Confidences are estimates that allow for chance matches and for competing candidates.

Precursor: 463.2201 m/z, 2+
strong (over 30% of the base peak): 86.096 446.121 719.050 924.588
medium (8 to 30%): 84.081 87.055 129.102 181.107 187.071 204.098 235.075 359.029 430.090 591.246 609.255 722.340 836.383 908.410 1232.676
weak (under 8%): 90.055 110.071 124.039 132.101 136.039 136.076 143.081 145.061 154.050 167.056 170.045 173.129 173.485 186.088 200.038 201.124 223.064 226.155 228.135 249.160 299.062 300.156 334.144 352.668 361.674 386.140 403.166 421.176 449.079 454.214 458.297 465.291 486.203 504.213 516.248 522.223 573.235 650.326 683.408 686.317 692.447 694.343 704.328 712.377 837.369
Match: SM[Oxidation]VSTSLNA
Conf.: secure, 99%
Matched intensity: 32%
Bond coverage: 7 of 8
Precursor neutral mass: 924.426 Da
Order taken from the database: S1-M2
Annotated peaks:
m/z 86.10: L/I immonium
m/z 87.06: N immonium
m/z 90.06: y1
m/z 186.09: y2-H2O
m/z 187.07: y2-NH3
m/z 204.10: y2
m/z 235.08: b2
m/z 300.16: y3-NH3
m/z 334.14: b3
m/z 403.17: b4-H2O
m/z 421.18: b4
m/z 454.21: prec-H2O²⁺
m/z 504.21: b5-H2O
m/z 522.22: b5
m/z 591.25: b6-H2O
m/z 609.26: b6
m/z 694.34: a7
m/z 704.33: b7-H2O
m/z 722.34: b7
m/z 836.38: b8

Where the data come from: Organism: Homo sapiens. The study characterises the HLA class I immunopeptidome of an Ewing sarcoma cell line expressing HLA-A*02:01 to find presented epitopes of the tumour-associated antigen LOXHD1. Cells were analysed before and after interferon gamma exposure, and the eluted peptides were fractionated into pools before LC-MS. Conditions of this sample: run type: fraction series; strain: SK-N-MC expressing HLA-A*02:01; material: cells; health: Ewing sarcoma; treatment: untreated; extract: HLA class I peptides (bb7.2 immunoprecipitation); fraction: 4. Proteolytic digestion was not part of the sample preparation. Spectra from Orbitrap Fusion.